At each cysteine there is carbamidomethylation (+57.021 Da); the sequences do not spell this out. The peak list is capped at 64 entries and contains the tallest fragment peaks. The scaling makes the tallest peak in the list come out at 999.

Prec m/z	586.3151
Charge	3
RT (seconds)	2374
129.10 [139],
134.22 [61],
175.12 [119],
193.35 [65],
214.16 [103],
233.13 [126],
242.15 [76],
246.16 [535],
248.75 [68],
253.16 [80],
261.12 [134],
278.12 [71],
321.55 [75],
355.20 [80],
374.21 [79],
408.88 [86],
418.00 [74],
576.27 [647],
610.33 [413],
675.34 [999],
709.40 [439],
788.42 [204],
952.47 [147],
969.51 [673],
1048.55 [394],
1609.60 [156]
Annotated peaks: 175.12 is y1 +R | 246.16 is y2 +A | 576.27 is y5 +TND | 675.34 is y6 +V | 788.42 is y7 +I | 1048.55 is y9 +PY | 610.33 is b6 | 709.40 is b7 +V | 355.20 is b7(2+) | 969.51 is b9 +PY | 233.13 is internal PY-CO | 261.12 is internal PY | 374.21 is internal PYI
Plausible peptides: {"KVGPNNVPYIVTNDAR": "high, 90%"}
Modifications: none
Calculated monoisotopic mass: 1755.9268 Da
Error: -1.9 ppm
Share of listed intensity explained: 80%
Backbone bonds with an ion: 7 of 15
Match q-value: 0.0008
Precursor neutral mass: 1755.923 Da
Residues the ladder does not order: K1-N6, P8-Y9, T12-D14

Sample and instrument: Sample origin: Paramecium tetraurelia. Protein cleavage by trypsin. Measurements were performed with timsTOF Pro 2 as the instrument.